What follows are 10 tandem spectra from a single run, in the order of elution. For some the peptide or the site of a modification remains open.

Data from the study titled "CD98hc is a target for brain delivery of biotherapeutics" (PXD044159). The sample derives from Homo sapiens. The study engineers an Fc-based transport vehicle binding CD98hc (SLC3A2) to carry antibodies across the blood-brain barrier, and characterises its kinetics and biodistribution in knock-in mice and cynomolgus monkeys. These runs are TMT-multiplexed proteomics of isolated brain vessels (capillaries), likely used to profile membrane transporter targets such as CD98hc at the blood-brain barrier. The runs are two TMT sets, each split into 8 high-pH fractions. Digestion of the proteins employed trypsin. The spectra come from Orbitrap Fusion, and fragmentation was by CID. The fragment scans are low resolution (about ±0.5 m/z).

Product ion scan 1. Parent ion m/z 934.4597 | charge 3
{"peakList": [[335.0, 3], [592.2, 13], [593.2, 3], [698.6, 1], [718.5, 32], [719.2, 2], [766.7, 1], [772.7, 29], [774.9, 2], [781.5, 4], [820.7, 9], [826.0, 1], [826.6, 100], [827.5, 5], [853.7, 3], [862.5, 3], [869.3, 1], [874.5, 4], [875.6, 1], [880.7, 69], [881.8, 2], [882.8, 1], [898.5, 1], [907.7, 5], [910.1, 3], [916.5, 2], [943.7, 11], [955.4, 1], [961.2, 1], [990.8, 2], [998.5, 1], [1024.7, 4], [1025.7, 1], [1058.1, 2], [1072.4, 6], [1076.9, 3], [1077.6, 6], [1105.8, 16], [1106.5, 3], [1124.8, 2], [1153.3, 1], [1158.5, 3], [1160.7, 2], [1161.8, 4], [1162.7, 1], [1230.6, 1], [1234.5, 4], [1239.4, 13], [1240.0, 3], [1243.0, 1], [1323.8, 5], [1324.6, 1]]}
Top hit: unknown

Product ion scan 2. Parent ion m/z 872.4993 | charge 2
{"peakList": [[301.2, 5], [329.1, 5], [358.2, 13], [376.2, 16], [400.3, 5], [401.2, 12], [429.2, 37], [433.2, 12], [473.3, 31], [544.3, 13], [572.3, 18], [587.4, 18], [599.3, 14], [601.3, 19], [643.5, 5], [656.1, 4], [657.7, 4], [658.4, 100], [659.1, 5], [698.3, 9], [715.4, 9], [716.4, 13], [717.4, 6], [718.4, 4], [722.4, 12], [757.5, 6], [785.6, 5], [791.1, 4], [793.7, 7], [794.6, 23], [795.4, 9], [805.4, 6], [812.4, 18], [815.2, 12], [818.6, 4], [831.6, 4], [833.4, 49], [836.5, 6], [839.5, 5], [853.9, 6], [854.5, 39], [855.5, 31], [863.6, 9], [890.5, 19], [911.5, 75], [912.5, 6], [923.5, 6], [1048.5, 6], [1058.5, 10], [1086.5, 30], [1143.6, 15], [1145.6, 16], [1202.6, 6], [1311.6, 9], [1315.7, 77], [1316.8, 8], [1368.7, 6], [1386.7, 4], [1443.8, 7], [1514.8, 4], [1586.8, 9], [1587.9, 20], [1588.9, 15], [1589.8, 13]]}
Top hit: [TMT6plex]-QSPSRSSSPQPK[TMT6plex]
Certainty: 0.50
Other candidates: none
Matched peaks: b_1 or y_1-H2O (358.2) | y_1 (376.2) | y_2 (473.3) | b_9++ (572.3) | y_3 (601.3) | y_4 (698.3) | a_5 (757.5) | p-H2O++ (863.6) | b_9 (1143.6) | y_9 (1202.6) | y_11 (1386.7)

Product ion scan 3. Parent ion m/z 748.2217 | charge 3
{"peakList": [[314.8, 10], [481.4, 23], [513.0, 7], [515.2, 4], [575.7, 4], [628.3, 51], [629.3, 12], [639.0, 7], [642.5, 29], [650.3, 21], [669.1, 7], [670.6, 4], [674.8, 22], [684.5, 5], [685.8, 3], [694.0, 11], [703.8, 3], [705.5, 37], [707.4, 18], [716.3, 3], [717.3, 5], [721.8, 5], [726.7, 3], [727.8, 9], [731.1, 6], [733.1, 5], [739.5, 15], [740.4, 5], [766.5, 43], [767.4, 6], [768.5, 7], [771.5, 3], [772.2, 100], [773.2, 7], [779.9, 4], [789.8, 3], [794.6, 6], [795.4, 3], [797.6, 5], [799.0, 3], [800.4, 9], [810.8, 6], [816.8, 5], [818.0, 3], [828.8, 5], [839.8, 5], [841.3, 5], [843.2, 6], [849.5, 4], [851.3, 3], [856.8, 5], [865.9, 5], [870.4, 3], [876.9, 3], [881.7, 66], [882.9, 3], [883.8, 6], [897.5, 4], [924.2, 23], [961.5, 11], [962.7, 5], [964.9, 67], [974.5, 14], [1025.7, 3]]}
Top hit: unknown

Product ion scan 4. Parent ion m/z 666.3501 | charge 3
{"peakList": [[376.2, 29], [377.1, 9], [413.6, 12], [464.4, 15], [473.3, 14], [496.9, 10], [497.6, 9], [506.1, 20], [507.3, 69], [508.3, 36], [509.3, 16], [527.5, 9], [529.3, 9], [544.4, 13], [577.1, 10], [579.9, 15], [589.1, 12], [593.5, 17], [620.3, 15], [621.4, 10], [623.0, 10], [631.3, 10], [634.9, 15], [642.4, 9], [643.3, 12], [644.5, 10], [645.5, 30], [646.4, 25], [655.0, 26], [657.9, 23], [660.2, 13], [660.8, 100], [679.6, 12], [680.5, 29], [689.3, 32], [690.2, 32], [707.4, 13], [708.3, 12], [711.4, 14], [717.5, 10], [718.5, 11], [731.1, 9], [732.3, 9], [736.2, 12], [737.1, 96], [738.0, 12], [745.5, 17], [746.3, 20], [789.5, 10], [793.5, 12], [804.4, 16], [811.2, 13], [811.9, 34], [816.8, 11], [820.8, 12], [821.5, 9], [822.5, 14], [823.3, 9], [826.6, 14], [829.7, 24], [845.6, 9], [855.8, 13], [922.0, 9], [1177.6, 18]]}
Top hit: not identified

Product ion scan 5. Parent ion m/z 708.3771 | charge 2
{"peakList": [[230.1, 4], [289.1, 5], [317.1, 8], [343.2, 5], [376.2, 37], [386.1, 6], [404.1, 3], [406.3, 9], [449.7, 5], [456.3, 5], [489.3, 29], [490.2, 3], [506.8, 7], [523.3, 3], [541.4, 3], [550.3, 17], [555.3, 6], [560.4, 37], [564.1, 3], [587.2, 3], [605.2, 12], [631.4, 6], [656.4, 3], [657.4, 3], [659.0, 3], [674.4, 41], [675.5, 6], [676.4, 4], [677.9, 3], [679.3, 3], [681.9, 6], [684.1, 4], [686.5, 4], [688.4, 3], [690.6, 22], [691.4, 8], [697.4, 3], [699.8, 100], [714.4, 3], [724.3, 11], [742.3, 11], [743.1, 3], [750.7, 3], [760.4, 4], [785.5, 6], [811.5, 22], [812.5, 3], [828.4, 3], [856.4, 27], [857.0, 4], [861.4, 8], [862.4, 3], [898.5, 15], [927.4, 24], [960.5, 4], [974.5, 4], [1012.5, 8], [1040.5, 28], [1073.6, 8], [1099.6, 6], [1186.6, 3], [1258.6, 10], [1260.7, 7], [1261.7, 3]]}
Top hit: unidentified

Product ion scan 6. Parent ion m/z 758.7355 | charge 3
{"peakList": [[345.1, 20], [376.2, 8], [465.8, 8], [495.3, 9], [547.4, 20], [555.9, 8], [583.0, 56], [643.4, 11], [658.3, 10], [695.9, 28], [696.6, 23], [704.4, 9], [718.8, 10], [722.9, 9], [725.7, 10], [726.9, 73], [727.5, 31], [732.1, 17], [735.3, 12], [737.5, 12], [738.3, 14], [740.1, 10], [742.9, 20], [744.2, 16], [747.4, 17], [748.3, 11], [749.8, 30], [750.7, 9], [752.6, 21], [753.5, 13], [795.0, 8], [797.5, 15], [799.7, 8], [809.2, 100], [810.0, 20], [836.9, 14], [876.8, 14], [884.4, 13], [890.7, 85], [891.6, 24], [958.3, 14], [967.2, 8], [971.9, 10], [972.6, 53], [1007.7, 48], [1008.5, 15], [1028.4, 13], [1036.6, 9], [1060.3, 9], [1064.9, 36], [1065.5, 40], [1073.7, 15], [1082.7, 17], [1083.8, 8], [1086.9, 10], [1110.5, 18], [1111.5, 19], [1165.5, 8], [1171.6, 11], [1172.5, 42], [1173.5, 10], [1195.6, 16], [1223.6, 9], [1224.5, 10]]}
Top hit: not identified

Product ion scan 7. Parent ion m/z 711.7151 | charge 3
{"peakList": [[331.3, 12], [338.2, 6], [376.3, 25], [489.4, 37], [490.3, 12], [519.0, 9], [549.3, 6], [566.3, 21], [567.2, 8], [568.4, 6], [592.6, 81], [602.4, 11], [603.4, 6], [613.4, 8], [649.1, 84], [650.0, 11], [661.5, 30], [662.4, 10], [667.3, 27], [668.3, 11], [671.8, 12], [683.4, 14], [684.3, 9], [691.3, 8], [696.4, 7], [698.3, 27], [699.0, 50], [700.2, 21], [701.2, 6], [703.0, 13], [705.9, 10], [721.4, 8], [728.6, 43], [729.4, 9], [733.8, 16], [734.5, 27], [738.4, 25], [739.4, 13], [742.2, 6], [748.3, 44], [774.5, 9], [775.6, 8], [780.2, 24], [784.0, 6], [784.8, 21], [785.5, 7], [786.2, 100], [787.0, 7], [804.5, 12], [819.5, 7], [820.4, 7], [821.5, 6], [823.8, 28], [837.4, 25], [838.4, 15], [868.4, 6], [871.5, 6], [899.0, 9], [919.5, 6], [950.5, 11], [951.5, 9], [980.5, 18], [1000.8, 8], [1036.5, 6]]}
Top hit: unassigned

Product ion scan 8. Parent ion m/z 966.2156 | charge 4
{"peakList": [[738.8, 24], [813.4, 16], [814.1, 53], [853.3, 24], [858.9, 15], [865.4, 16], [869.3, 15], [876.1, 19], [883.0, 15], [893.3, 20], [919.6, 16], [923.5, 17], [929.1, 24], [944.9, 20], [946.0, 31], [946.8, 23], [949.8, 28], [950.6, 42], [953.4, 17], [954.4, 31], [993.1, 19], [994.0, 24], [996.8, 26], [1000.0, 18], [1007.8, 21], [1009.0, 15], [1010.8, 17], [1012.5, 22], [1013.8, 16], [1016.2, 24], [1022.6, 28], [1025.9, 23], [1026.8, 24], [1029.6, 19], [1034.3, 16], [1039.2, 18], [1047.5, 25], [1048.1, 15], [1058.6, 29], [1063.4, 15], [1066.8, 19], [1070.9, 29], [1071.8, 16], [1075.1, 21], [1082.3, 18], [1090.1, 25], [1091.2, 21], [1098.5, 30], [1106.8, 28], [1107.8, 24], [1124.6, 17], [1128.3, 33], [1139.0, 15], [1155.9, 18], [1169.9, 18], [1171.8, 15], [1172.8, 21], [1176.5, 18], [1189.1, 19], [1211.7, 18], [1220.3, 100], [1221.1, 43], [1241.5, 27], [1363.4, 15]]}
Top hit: none found

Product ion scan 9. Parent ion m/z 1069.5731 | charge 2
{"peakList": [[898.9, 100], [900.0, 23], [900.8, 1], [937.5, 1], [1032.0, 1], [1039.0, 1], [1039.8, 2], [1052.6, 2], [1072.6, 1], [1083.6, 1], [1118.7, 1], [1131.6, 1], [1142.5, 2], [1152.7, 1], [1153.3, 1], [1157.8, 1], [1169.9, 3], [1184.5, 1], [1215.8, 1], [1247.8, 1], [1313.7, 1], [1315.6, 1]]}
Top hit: unassigned

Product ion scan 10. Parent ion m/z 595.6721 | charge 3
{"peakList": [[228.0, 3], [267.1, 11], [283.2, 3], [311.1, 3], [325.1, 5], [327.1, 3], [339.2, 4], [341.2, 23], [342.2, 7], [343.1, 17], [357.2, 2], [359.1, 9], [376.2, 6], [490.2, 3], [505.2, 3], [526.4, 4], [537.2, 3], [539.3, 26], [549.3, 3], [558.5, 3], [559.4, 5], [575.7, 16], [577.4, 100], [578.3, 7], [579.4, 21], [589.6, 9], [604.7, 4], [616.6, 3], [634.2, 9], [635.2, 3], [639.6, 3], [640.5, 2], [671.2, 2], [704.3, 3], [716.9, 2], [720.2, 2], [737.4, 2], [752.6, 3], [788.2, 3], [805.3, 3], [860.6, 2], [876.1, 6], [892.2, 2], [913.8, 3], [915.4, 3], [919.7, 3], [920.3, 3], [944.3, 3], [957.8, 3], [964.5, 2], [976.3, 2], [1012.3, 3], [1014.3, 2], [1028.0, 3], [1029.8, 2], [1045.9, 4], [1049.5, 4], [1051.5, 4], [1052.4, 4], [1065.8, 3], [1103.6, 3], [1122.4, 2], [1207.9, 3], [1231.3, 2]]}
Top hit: no peptide assigned